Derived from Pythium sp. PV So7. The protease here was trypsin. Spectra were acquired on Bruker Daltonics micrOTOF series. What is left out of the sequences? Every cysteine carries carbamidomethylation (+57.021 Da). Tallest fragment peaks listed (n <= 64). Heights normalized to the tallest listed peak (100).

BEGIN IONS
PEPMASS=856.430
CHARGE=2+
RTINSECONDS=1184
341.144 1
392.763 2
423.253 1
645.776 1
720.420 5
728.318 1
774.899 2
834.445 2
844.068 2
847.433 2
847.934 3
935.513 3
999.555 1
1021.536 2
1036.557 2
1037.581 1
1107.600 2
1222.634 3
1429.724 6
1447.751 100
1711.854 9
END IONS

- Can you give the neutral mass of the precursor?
  In daltons, 1710.845, from (m/z − 1.00728) × 2.

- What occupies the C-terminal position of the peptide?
  Lysine, written K.

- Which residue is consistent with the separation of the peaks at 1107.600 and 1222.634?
  Between the peaks lies a gap of 115.034, matching aspartate (D), for which the residue mass is 115.027.

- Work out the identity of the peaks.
  423.25 (y3) | 720.42 (y6) | 935.51 (y8) | 1036.56 (y9) | 1107.60 (y10) | 1222.63 (y11) | 1447.75 (y13) | 774.90 (y14^2) | 1429.72 (y13-18) | 847.43 (precursor-18^2) | 1711.85 (precursor) | 341.14 (int(PQD)) | 847.93 (precursor-18^2 iso1)

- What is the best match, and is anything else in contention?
  YTPQDATTNPSLLYK
ID confidence: 99%

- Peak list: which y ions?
  y3, y6, y8, y9, y10, y11, y13 and y14.